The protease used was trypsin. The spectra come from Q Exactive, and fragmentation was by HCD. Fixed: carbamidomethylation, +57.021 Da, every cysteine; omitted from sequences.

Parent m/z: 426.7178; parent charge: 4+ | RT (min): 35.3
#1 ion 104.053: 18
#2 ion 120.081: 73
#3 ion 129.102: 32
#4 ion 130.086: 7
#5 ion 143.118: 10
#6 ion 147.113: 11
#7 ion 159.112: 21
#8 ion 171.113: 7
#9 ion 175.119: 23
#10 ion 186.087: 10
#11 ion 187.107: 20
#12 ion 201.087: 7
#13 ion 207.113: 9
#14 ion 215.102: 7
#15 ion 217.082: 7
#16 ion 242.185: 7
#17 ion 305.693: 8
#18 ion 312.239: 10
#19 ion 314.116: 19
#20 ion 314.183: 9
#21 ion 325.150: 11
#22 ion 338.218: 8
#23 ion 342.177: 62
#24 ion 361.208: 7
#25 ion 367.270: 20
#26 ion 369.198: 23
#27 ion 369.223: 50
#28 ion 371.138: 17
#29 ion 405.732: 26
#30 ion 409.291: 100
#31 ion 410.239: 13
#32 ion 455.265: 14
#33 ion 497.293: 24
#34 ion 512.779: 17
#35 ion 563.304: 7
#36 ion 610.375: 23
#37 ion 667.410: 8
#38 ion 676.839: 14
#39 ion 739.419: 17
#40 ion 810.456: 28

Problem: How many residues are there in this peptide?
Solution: The peptide has 16 residues.

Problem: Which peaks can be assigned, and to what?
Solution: 104.05 is Imm-M | 120.08 is Imm-F | 143.12 is int. VA-CO | 159.11 is int. SV-CO | 171.11 is int. VA | 175.12 is y1 | 187.11 is int. SV | 201.09 is int. AE | 207.11 is a2 | 215.10 is int. DV | 217.08 is int. TD | 242.19 is int. IK | 305.69 is y5²⁺ | 361.21 is y6-H2O²⁺ | 369.20 is y3 | 405.73 is y7²⁺ | 455.27 is y8²⁺ | 497.29 is y4 | 512.78 is y9²⁺ | 563.30 is y10²⁺ | 610.38 is y5 | 676.84 is y13-H2O²⁺ | 739.42 is y6 | 810.46 is y7

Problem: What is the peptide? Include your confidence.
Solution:
- FSVGGMTDVAEIKGHR 99%

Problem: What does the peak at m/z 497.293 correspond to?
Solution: m/z 497.293 corresponds to y4, i.e. the last 4 residues (KGHR), charge 1+.

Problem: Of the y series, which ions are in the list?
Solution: y1, y3, y4, y5, y6, y7, y8, y9 and y10.

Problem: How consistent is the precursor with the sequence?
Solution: Referenced to the computed m/z of 426.7188, the error is -2.3 ppm.